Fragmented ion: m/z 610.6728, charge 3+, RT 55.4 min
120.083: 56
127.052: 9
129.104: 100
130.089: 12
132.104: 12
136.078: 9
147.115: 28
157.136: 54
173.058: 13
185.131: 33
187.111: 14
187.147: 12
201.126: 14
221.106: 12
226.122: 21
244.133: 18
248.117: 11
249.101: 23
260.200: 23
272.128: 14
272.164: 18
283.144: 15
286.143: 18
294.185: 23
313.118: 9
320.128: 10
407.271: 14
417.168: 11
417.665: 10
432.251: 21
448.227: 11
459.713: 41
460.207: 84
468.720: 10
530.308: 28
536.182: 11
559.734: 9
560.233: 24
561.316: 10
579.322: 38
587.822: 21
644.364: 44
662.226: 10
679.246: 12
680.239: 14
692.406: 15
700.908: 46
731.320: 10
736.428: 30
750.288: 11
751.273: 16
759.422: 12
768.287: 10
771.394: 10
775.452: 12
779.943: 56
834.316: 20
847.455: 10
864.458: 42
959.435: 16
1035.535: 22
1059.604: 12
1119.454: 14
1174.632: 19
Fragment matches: y(1) at 147.115; y(2) at 294.185; y(3) at 407.271; y(6) at 775.452; y(9) at 1059.604; y(9)^2 at 530.308; y(10) at 1174.632; y(10)^2 at 587.822; y(11)^2 at 644.364; y(12)^2 at 700.908; y(13)^2 at 736.428; y(14)^2 at 779.943; b(2) at 173.058; b(3) at 272.128; b(8) at 771.394; y(1)-H2O at 129.104; y(1)-NH3 at 130.089; a(3) at 244.133; SAL internal at 272.164; LDG internal at 286.143; F immonium at 120.083
Sequence: GDVSALLDGQVRPDIFK
P(correct): 0.99
Alternative assignments: none close
Formula: C81H132N22O26
Matched intensity: 43%
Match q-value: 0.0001
Stretches of unproven order: G1-D2, G9-V11, R12-D14

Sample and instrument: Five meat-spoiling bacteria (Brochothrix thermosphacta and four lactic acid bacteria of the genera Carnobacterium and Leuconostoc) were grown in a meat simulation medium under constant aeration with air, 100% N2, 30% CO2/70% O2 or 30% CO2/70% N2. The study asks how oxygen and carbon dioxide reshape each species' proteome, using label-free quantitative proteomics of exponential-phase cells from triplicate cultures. The sample: material: bacterial cells; medium: meat simulation medium; time: exponential growth phase. For digestion, trypsin was used. Spectra from Q Exactive HF-X, fragmentation method HCD.